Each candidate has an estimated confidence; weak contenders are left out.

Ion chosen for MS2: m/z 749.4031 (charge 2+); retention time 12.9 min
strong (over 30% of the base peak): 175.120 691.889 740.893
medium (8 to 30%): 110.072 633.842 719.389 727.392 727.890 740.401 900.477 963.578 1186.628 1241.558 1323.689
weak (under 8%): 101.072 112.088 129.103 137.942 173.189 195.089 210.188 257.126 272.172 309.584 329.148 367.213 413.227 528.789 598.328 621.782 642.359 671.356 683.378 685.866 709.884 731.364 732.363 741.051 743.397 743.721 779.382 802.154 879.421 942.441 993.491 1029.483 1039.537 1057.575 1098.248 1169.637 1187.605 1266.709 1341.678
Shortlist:
1. DVGGLRPYQVTHR, probability 99%
Modifications: none | Monoisotopic mass: 1496.7848 Da | Share of listed intensity explained: 63% | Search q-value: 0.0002 | From protein: ABC transporter (DEACI_0432, A0A8S0VVM5)
Fragment assignments: 101.072 = Imm-Q; 110.072 = Imm-H; 112.088 = Imm-R-NH3; 175.120 = y1; 329.148 = b4; 413.227 = y3; 528.789 = y8^2; 598.328 = b6; 633.842 = y11-NH3^2; 642.359 = y11^2; 683.378 = y12-NH3^2; 691.889 = y12^2; 740.401 = precursor-H2O^2; 740.893 = precursor-NH3^2; 900.477 = y7; 1039.537 = y8-NH3; 1186.628 = b11; 1323.689 = b12

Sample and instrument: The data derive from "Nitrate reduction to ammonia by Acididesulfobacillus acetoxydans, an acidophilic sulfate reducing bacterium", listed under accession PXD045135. This one is from Acididesulfobacillus acetoxydans. Sample conditions: strain: DSM 29876; material: cells; medium: anoxic basal medium with glycerol and yeast extract; time: mid-exponential phase; treatment: nitrate as electron acceptor (20 mM nitrate). Cleavage enzyme: trypsin. Instrument: Orbitrap Exploris 480; fragmentation: HCD.